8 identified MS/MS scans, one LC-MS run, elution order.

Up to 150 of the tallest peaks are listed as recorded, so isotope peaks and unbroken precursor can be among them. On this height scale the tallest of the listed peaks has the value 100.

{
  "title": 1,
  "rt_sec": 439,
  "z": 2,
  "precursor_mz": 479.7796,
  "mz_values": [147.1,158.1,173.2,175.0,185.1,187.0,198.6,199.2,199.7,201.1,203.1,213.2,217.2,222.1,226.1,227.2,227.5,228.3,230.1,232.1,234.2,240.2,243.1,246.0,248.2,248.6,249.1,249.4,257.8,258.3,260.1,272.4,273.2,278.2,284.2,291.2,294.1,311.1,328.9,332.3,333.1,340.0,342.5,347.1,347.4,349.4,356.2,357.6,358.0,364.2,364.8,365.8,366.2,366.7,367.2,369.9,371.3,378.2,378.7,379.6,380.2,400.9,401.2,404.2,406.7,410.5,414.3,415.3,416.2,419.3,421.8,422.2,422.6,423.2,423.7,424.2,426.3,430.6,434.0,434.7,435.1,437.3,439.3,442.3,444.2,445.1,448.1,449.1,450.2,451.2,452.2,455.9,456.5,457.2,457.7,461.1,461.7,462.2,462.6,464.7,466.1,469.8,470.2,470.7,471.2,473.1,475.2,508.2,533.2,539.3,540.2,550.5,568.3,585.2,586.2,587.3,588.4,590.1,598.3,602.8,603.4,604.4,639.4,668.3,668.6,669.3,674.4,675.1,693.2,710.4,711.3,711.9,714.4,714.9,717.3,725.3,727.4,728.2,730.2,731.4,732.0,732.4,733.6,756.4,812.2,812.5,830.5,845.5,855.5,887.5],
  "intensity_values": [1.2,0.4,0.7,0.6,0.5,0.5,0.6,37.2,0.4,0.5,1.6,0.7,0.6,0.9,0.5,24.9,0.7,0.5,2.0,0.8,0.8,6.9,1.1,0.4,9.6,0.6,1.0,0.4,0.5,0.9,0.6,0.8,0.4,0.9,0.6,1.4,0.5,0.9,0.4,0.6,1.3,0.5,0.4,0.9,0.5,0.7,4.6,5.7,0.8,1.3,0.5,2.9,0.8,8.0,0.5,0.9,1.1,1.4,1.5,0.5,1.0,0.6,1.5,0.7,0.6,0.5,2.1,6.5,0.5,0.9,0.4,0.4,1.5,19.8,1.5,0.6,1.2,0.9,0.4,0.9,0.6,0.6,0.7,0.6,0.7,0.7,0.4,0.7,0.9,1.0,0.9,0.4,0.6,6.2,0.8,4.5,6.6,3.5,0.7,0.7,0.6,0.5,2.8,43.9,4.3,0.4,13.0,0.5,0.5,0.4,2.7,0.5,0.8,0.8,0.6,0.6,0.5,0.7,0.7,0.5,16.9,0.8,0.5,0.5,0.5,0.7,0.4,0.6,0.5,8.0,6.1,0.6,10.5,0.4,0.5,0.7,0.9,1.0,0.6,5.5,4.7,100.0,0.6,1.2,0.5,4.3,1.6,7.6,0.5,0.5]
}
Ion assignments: y5 (475.2), y6 +K (603.4), y7 +E (732.4), y7²⁺ (366.7), y8 +I (845.5), y8²⁺ (423.2), b2 +II (227.2), b3 +E (356.2), b8 (812.5), y5-H2O (457.2), y7-H2O (714.4), y8-H2O²⁺ (414.3), a2 (199.2), parent-H2O²⁺ (470.7), y6+i (604.4), y7+i (733.6)
Peptide: IIEKPSGSK, 99%
PTMs: none
Calculated mass: 957.5495 Da
Protein: Protein kinase domain-containing protein (AB1Y20_011543, A0AB34IJG1)
Residues: 50-58
Species: Prymnesium parvum

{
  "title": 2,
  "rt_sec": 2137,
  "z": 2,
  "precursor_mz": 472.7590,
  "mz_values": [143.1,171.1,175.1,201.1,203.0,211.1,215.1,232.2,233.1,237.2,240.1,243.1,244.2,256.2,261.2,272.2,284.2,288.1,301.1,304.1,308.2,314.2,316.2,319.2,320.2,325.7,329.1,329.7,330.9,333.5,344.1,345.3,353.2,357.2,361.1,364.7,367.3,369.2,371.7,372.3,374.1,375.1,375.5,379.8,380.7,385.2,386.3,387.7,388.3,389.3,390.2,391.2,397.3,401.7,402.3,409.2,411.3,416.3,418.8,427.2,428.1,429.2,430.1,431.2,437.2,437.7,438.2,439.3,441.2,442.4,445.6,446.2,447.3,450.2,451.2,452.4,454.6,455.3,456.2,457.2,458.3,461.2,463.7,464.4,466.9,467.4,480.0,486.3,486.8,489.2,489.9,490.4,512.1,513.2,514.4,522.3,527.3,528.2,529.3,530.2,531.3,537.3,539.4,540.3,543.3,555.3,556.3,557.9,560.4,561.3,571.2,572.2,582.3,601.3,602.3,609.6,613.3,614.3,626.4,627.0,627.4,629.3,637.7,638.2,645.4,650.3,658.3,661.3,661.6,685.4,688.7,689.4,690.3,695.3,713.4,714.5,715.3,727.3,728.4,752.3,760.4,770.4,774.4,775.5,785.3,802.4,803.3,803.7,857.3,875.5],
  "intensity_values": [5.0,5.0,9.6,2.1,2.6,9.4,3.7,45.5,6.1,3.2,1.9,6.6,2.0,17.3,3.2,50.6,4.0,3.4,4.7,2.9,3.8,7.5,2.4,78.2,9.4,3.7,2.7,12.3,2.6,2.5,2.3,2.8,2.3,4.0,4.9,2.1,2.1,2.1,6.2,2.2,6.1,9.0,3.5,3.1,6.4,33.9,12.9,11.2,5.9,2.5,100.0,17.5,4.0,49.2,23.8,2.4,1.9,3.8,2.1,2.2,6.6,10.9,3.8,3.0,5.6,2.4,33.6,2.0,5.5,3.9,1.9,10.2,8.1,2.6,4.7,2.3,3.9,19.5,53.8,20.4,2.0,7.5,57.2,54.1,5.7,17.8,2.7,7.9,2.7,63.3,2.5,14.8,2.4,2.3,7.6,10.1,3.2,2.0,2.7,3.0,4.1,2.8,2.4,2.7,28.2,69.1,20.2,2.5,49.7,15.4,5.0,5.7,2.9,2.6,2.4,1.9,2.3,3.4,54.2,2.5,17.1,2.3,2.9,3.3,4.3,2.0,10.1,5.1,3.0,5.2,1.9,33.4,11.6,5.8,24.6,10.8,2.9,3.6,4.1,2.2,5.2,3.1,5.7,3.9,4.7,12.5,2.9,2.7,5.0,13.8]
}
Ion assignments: y1 +R (175.1), y2 +G (232.2), y3 +S (319.2), y4 +A (390.2), y5 +V (489.2), y6 +A (560.4), y7 +E (689.4), y8 +L (802.4), y8²⁺ (401.7), b2 +AA (143.1), b3 +L (256.2), b4 +E (385.2), b5 +A (456.2), b6 +V (555.3), b7 +A (626.4), b8 +S (713.4), b9 +G (770.4), y4-H2O (372.3), y6-NH3 (543.3), b4-H2O (367.3), b6-H2O (537.3), a4 (357.2), parent-H2O²⁺ (463.7), y4+i (391.2), b5+i (457.2), b6+i (556.3), y6+i (561.3), y7+i (690.3), b8+i (714.5), y8+i (803.3)
Peptide: AALEAVASGR, 99%
PTMs: none
Calculated mass: 943.5087 Da
Protein: Gfo/Idh/MocA-like oxidoreductase N-terminal domain-containing protein (AB1Y20_002626, A0AB34J9M0)
Residues: 147-156
Species: Prymnesium parvum

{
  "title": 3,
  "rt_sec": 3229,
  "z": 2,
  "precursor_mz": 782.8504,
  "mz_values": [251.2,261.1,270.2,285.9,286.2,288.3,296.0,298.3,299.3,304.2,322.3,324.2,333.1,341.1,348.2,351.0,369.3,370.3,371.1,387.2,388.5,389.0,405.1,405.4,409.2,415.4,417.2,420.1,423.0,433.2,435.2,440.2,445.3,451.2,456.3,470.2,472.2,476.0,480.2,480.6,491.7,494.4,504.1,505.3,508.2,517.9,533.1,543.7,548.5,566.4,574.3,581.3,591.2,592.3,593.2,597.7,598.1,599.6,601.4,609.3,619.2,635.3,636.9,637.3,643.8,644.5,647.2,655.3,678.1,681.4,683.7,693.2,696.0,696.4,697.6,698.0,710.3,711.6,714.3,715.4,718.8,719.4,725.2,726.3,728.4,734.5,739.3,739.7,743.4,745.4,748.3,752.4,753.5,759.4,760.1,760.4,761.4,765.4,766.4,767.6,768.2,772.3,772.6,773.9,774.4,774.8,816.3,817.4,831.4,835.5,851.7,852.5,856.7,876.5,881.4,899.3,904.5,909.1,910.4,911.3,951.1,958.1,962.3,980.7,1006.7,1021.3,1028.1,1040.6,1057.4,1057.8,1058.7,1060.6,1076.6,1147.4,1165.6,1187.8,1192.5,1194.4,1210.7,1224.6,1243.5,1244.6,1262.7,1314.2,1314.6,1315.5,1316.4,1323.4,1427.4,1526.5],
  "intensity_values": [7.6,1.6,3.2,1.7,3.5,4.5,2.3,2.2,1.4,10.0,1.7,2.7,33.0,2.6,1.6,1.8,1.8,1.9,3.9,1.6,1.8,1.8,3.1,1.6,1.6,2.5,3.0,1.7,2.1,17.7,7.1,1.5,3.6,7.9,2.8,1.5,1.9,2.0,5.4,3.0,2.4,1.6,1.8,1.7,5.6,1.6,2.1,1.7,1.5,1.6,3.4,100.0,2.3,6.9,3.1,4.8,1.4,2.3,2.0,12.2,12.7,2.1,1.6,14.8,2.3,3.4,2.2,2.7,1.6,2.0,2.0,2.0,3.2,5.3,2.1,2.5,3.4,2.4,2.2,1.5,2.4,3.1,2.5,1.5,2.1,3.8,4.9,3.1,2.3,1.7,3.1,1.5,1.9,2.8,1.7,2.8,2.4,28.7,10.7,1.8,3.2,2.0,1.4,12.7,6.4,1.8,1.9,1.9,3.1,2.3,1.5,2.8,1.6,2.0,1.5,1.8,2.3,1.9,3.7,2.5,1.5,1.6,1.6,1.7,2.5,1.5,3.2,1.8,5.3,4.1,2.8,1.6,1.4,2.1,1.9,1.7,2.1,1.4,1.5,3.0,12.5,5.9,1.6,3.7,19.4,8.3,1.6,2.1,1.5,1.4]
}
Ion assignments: y4 (581.3), y5 +E (710.3), y7 +AE (910.4), y8 +F (1057.4), y10 +GE (1243.5), y11 +A (1314.6), b2 +HL (251.2), b5 +AGE (508.2), b6 +F (655.3), b10 (1147.4), y2-H2O (286.2), b6-H2O (637.3), y2 or b3-H2O (304.2), parent-H2O²⁺ (773.9), y7+i (911.3), y11+i (1315.5)
Peptide: HLAGEFAEEYNER, 99%
PTMs: none
Calculated mass: 1563.6954 Da
Protein: 26S proteasome non-ATPase regulatory subunit 2 homolog (AB1Y20_005134, A0AB34J3F8)
Residues: 147-159
Species: Prymnesium parvum

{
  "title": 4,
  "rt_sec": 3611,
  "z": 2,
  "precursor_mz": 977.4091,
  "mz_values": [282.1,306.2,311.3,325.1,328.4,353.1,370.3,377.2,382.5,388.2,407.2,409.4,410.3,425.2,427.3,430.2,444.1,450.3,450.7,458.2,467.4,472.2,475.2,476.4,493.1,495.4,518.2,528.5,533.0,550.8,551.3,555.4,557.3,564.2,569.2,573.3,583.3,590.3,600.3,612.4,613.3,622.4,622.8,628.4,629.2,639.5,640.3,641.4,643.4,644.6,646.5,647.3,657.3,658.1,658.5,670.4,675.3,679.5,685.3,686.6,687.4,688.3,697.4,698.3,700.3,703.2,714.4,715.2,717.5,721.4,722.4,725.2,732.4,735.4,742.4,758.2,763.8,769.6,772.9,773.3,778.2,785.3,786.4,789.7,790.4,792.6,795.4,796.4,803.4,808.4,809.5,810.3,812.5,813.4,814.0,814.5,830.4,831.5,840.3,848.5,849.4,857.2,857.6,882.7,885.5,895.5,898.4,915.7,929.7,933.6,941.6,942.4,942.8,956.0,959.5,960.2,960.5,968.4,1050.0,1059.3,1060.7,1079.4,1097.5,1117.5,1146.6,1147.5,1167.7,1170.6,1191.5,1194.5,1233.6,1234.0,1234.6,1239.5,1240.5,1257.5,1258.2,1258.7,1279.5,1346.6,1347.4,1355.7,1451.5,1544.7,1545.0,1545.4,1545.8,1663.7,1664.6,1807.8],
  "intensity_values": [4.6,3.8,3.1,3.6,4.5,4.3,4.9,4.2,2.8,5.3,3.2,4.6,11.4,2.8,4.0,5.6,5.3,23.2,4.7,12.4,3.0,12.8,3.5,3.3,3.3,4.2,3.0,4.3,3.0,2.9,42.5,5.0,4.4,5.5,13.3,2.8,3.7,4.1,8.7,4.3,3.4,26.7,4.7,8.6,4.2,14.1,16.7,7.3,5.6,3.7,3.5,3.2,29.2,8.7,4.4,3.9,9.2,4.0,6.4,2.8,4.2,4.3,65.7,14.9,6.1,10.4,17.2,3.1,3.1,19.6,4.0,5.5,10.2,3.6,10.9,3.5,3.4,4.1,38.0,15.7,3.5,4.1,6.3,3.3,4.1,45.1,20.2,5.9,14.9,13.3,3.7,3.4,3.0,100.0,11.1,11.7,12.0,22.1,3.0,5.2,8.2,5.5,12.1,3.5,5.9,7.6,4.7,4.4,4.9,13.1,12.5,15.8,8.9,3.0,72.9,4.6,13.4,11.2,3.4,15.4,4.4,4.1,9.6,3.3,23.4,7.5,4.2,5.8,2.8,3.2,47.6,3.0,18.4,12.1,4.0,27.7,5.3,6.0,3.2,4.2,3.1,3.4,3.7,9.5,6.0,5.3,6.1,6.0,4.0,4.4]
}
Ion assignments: y6 (600.3), y7 +P (697.4), y8 +C[+57.0215] (857.6), y10 +SD (1059.3), y11 +S (1146.6), y12 +S (1233.6), y13 +L (1346.6), y15 +PT (1544.7), y15²⁺ (772.9), y16²⁺ +D (830.4), b3 +MYD (410.3), b6 +PTL (721.4), b7 +S (808.4), b8 +S (895.5), b10 +SD (1097.5), b11 +C[+57.0215] (1257.5), b13 +PP (1451.5), b15 +PD (1663.7), b17 +GS (1807.8), y4-H2O (388.2), y6-NH3 (583.3), b5-H2O (590.3), b6-H2O (703.2), b7-H2O (790.4), b11-H2O (1239.5), parent-H2O²⁺ (968.4), y7+i (698.3), b6+i (722.4), b7+i (809.5), y11+i (1147.5), b11-H2O+i (1240.5), b15+i (1664.6)
Peptide: MYDPTLSSSDC[+57.0215]PPPDGSK, 99%
PTMs: carbamidomethylation on C11
Calculated mass: 1952.8132 Da
Protein: Uncharacterized protein (AB1Y20_016539, A0AB34ICS9)
Species: Prymnesium parvum

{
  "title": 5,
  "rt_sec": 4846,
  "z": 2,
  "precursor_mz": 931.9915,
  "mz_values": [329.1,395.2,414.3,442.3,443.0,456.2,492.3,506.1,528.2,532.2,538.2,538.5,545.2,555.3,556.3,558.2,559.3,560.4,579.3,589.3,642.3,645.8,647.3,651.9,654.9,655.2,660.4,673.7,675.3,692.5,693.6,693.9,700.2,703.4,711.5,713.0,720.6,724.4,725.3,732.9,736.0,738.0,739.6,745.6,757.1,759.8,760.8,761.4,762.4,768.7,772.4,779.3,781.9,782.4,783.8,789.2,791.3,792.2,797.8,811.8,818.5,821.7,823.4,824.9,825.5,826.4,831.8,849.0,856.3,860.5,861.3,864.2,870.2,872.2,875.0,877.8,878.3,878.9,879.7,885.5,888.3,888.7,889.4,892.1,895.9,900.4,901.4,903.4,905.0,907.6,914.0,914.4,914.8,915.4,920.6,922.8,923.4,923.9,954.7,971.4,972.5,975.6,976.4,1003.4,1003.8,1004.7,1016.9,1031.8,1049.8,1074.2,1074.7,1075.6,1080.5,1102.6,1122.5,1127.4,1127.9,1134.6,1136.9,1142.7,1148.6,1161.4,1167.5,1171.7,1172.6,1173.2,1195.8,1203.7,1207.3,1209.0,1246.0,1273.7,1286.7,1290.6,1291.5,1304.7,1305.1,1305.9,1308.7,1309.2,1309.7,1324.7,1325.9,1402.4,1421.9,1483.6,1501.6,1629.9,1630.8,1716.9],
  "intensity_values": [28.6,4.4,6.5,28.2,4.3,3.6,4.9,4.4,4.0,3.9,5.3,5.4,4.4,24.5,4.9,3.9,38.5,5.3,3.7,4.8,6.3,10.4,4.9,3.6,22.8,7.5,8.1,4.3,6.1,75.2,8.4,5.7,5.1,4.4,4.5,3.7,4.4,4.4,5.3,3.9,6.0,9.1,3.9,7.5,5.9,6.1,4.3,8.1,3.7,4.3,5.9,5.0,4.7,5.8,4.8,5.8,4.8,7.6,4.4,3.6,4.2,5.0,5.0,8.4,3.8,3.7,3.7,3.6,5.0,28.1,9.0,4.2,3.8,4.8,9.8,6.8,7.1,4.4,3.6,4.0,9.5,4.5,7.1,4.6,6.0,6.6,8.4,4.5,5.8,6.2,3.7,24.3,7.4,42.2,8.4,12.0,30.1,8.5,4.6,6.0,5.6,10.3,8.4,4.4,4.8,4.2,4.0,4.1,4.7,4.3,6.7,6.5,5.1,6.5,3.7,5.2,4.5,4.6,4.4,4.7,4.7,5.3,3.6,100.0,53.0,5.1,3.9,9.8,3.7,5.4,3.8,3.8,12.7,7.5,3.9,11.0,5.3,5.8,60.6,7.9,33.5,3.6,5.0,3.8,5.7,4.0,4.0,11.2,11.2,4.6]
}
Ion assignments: y5 (559.3), y6 +T (660.4), y7 +T (761.4), y8 +V (860.5), y9 +D (975.6), y11 +PV (1171.7), y12 +H (1308.7), y12²⁺ (654.9), y13 +I (1421.9), y15²⁺ +NL (824.9), b3 +DVN (329.1), b4 +L (442.3), b5 +I (555.3), b6 +H (692.5), b10 (1102.6), b11 +T (1203.7), b12 +T (1304.7), b15 +PVE (1629.9), b16 +S (1716.9), y6-H2O (642.3), b6-NH3 (675.3), b7-NH3 (772.4), b12-H2O (1286.7), a4 (414.3), parent-H2O²⁺ (923.4), b5+i (556.3), y5+i (560.4), b6+i (693.6), y7+i (762.4), y8+i (861.3), y11+i (1172.6), b15+i (1630.8)
Peptide: DVNLIHPVDVTTPVESK, 99%
PTMs: none
Calculated mass: 1861.9785 Da
Protein: 3-hydroxyacyl-CoA dehydrogenase NAD binding domain-containing protein (AB1Y20_008036, A0AB34IWP0)
Residues: 463-479
Species: Prymnesium parvum

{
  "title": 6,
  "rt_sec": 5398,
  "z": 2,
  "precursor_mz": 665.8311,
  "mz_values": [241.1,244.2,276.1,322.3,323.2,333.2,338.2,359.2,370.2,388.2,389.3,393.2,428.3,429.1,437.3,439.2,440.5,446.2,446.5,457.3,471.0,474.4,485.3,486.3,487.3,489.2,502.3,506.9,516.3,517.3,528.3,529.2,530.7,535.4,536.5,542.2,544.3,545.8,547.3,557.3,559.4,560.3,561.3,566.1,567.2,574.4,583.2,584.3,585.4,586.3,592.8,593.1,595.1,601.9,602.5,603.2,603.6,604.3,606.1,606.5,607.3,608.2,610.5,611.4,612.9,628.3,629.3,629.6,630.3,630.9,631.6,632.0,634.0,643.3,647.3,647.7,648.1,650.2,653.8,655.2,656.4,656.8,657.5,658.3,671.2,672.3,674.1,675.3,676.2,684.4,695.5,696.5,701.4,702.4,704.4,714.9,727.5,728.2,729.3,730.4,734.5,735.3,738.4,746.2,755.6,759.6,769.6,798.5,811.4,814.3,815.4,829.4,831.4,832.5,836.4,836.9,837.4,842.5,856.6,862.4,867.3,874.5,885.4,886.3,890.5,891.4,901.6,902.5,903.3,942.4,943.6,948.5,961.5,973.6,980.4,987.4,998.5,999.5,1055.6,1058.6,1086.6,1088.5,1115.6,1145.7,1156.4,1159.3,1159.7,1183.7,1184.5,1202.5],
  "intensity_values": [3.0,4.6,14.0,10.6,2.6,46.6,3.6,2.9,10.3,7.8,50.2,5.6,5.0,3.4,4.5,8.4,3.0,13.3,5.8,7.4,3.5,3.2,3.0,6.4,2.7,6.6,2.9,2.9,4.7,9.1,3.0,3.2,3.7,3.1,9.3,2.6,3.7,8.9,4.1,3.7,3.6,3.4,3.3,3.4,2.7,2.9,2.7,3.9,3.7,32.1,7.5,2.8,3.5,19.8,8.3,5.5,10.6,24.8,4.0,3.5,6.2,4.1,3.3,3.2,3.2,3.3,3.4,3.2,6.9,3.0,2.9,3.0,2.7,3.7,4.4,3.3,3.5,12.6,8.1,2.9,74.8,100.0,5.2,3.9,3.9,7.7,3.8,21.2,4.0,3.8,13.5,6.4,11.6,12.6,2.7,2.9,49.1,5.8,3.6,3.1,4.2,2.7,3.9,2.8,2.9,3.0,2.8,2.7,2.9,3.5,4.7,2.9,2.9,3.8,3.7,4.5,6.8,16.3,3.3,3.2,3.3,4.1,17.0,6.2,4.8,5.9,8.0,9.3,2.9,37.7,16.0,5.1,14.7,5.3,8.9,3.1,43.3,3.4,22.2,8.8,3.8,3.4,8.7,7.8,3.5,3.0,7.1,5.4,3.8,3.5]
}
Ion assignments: y2 +WK (333.2), y3 +I (446.2), y4 +A (517.3), y6 +PL (727.5), y7 +D (842.5), y8 +T (943.6), y9 +D (1058.6), y10 +G (1115.6), y11²⁺ +S (601.9), b5 (388.2), b6 +T (489.2), b7 +D (604.3), b8 +P (701.4), b9 +L (814.3), b10 +A (885.4), b11 +I (998.5), y3-H2O (428.3), b5-H2O (370.2), b7-H2O (586.3), b11-H2O (980.4), parent-H2O²⁺ (656.8), b10+i (886.3), b11+i (999.5)
Peptide: GASGDTDPLAIWK, 99%
PTMs: none
Calculated mass: 1329.6565 Da
Protein: alpha-galactosidase (AB1Y20_004529, A0AB34IWG7)
Residues: 94-106
Species: Prymnesium parvum

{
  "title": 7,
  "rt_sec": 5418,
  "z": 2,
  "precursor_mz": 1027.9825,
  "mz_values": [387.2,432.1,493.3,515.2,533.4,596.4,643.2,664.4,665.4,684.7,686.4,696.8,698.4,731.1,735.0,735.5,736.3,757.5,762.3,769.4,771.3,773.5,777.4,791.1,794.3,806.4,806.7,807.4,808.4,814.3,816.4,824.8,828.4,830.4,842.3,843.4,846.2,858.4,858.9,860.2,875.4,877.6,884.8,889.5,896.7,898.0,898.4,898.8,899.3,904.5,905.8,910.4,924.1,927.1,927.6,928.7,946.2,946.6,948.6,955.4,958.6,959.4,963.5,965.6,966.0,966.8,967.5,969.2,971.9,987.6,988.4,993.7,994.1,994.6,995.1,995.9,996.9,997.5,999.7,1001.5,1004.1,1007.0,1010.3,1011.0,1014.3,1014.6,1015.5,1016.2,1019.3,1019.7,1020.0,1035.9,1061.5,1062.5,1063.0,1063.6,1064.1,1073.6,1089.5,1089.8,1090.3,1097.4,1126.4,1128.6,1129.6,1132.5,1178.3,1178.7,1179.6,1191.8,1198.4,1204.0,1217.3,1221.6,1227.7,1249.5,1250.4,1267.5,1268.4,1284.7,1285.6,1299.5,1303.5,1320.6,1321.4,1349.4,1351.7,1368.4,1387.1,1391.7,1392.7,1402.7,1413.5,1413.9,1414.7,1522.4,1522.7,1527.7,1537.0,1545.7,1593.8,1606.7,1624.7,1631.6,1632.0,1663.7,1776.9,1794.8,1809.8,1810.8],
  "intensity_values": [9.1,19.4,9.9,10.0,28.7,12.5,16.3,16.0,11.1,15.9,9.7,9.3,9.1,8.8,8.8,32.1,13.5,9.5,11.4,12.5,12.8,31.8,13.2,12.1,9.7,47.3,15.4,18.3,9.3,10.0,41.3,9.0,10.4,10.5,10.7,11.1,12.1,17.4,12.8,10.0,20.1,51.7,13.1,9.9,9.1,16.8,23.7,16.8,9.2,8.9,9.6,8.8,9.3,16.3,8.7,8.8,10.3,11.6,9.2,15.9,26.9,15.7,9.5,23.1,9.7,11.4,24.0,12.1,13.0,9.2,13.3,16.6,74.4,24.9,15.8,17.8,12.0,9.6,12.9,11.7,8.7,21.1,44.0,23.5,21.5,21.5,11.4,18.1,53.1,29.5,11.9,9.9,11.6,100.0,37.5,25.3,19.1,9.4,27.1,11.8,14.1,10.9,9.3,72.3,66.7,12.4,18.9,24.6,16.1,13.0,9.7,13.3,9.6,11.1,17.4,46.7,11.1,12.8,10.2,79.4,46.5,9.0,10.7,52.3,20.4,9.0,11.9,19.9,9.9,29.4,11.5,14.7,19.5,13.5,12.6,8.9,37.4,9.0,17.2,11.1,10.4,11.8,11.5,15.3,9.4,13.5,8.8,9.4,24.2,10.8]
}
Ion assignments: y5 (533.4), y6 +M (664.4), y7 +A (735.5), y8 +A (806.4), y9 +A (877.6), y10 +H (1014.6), y11 +N (1128.6), y12 +V (1227.7), y13 +G (1284.7), y16²⁺ +SME (816.4), y17²⁺ +Y (898.0), b6 (771.3), b7 +G (828.4), b8 +V (927.6), b11 +NHA (1249.5), b12 +A (1320.6), b13 +A (1391.7), b14 +M (1522.7), b17 +TGE (1809.8), y10-NH3 (997.5), y15-NH3 (1527.7), y17-H2O (1776.9), b4-H2O (493.3), parent-H2O²⁺ (1019.3), y7+i (736.3), y10+i (1015.5), b11+i (1250.4), y13+i (1285.6), b13+i (1392.7), b17+i (1810.8)
Peptide: FLYSMEGVNHAAAMTGEVK, 99%
PTMs: none
Calculated mass: 2053.9601 Da
Protein: Ribulose bisphosphate carboxylase large chain (rbcL, Q9GFX2)
Residues: 193-211
Species: Prymnesium parvum

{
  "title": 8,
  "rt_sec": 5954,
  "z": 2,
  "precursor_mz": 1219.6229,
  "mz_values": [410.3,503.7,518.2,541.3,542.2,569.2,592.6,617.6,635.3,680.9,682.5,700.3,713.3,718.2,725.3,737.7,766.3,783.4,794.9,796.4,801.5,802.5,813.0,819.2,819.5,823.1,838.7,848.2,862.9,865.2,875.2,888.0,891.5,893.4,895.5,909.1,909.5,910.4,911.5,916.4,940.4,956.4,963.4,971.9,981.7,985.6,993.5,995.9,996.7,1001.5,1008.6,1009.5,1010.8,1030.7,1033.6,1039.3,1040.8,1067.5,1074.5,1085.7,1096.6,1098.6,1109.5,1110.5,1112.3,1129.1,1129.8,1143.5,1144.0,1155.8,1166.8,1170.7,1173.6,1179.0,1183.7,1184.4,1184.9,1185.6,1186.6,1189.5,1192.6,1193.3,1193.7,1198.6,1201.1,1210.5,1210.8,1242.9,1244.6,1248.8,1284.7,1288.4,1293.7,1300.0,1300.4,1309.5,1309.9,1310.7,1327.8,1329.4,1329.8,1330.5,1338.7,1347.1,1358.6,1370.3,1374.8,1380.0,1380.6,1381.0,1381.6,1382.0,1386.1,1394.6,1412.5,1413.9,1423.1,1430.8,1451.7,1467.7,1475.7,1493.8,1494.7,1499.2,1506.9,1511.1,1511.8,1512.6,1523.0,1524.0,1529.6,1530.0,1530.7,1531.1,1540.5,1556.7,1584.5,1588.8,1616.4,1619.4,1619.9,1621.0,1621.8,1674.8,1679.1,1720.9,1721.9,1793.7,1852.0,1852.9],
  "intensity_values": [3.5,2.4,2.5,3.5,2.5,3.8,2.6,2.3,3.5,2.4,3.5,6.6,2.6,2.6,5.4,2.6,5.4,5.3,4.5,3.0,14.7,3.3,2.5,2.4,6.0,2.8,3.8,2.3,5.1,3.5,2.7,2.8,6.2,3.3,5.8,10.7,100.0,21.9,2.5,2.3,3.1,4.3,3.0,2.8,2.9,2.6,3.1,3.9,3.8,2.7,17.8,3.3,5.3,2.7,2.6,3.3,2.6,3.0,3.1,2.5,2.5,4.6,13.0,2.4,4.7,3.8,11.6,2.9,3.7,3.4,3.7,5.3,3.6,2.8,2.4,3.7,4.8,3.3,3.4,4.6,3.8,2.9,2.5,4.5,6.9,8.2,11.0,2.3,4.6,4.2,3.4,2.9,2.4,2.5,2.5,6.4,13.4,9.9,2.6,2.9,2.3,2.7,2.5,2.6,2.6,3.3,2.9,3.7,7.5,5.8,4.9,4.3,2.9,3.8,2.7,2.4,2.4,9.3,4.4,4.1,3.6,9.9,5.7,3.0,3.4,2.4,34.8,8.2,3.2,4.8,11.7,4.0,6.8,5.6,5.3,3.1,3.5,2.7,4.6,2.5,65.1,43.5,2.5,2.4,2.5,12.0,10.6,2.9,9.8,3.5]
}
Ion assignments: y6 (725.3), y8 +PS (909.5), y9 +V (1008.6), y10 +T (1109.5), y12 +VT (1309.9), y14 +AA (1451.7), y16 +PA (1619.9), y17 +T (1720.9), y18 +M (1852.0), b8 (819.5), b9 +P (916.4), b12 +AAA (1129.8), b14 +VT (1329.8), b15 +T (1430.8), b16 +V (1529.6), y8-H2O (891.5), y11-H2O (1192.6), b6-H2O (569.2), b8-H2O (801.5), b16-H2O (1511.8), b8-H2O+i (802.5), y8+i (910.4), y9+i (1009.5), y10+i (1110.5), b16-H2O+i (1512.6), y16+i (1621.0), y17+i (1721.9), y18+i (1852.9)
Peptide: TSVADIMTPAAAVTTVPSSYTVQK, 99%
PTMs: none
Calculated mass: 2437.2410 Da
Protein: CBS domain-containing protein (AB1Y20_022594, A0AB34JGP7)
Residues: 77-100
Species: Prymnesium parvum

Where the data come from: Taxon: Prymnesium parvum. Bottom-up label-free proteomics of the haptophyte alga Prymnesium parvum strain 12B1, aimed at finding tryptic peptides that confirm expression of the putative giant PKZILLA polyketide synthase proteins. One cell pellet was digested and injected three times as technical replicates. The sample: strain: 12B1; material: lyophilized cell pellet; extract: tryptic peptides (urea/SDS lysate). Proteolysis was carried out with trypsin. The measurements used Orbitrap Fusion as the mass spectrometer and CID for fragmentation. Expect fragment mass errors of up to 0.5 m/z.